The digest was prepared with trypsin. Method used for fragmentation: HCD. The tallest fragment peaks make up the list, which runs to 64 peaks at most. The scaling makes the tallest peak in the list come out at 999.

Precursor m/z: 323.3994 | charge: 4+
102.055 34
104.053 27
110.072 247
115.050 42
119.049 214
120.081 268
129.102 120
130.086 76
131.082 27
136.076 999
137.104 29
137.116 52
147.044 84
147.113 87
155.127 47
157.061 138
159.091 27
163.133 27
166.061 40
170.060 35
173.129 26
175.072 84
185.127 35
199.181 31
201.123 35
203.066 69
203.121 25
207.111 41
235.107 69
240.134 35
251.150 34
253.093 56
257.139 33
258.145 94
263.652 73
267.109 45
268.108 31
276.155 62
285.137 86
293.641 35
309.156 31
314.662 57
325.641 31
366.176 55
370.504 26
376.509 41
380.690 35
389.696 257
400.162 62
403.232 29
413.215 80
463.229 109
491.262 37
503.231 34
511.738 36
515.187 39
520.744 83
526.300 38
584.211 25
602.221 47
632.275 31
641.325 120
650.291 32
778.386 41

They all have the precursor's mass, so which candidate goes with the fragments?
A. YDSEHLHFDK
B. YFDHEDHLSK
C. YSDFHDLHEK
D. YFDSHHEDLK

The answer is YSDFHDLHEK, option C.

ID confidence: firm
Ions assigned: 102.055: imm. E | 110.072: imm. H | 120.081: imm. F | 129.102: y1-H2O | 130.086: y1-NH3 | 136.076: imm. Y | 147.113: y1 | 175.072: SD-CO internal | 203.066: SD internal | 207.111: y3^2 | 251.150: LH internal | 253.093: HD internal | 257.139: FH-CO internal | 258.145: y2-H2O | 263.652: y4^2 | 267.109: HE internal | 276.155: y2 | 285.137: FH internal | 309.156: y7^3 | 366.176: HDL internal | 376.509: y9^3 | 380.690: y6-H2O^2 | 389.696: y6^2 | 400.162: DFH internal | 413.215: y3 | 463.229: y7^2 | 511.738: y8-H2O^2 | 515.187: DFHD internal | 520.744: y8^2 | 526.300: y4 | 641.325: y5 | 778.386: y6